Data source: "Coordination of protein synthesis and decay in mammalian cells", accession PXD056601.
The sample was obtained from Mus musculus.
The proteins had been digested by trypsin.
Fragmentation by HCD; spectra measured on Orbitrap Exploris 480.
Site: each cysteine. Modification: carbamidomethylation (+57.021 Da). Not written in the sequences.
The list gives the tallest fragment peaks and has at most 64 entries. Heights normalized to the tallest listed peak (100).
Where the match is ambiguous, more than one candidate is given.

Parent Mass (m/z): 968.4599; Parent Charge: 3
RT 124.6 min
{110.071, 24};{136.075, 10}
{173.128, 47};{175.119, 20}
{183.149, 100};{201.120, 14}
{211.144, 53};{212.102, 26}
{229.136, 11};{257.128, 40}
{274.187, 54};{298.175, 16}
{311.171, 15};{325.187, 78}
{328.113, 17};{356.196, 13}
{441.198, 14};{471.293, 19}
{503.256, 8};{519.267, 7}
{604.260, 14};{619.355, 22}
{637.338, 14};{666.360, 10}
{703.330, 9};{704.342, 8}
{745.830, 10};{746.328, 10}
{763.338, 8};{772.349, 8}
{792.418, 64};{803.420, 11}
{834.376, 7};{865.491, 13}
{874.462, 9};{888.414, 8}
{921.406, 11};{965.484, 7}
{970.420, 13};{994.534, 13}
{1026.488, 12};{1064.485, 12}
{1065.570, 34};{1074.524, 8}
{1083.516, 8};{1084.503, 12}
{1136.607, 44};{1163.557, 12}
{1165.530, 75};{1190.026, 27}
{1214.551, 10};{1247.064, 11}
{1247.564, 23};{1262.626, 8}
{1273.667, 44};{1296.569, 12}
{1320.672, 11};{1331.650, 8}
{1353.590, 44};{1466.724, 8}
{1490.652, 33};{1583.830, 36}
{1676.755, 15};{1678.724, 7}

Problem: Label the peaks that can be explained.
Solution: 325.187 -> internal-PIN, 1165.530 -> y(10), 274.187 -> y(2), 173.128 -> a(2), 1353.590 -> y(12), 1490.652 -> y(13), 1190.026 -> y(21)^2+, 110.071 -> imm(H), 1247.564 -> y(22)^2+ 13C, 175.119 -> y(1), 328.113 -> internal-PDD, 298.175 -> b(3), 1676.755 -> y(15), 201.120 -> b(2), 441.198 -> internal-PDDL, 604.260 -> internal-PDDLY, 1026.488 -> y(18)^2+, 1296.569 -> y(11), 1247.064 -> y(22)^2+, 921.406 -> y(8), 746.328 -> y(13)^2+ 13C, 745.830 -> y(13)^2+, 136.075 -> imm(Y), 703.330 -> internal-PDDLYV, 503.256 -> y(4), 763.338 -> y(6), 888.414 -> y(16)^2+, 965.484 -> b(9), 834.376 -> y(7)

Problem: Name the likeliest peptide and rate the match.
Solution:
1) SLPINPDDLYVSVHGMPFSAMENDVR - confident